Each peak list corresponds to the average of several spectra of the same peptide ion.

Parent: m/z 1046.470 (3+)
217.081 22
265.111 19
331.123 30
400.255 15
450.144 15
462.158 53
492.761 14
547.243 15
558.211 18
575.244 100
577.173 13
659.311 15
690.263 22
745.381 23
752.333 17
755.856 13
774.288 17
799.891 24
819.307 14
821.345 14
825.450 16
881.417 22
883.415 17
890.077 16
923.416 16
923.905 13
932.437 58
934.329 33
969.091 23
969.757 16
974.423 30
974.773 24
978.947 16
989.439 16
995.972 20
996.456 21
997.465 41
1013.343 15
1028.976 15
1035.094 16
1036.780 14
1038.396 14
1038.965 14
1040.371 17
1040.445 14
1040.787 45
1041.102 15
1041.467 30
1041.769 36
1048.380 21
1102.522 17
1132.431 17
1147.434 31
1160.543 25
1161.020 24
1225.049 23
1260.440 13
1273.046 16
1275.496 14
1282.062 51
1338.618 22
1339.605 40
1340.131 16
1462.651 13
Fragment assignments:
  825.450 y7
  799.891 y15²⁺
  881.417 y16²⁺ +Y
  995.972 y18²⁺ +QT
  1102.522 y20²⁺ +NV
  1282.062 y23²⁺ +DED
  1338.618 y24²⁺ +I
  974.423 y26³⁺ +NM
  217.081 b2 +SE
  331.123 b3 +N
  462.158 b4 +M
  575.244 b5 +I
  690.263 b6 +D
  819.307 b7 +E
  934.329 b8 +D
  1048.380 b9 +N
  1147.434 b10 +V
  1275.496 b11 +Q
  923.416 y17-NH3²⁺
  1273.046 y23-H2O²⁺
  558.211 b5-NH3
  547.243 a5
  1040.445 p-H2O³⁺
  1040.787 p-NH3³⁺
  265.111 internal TY
  923.905 y17-NH3²⁺ M+1
  974.773 y26³⁺ M+1
Best hit: SENMIDEDNVQTYGNDTVEASNSIHQVK
Confidence: highly likely

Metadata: Taxonomy: Zea mays. The technique used to fragment the peptides was CID.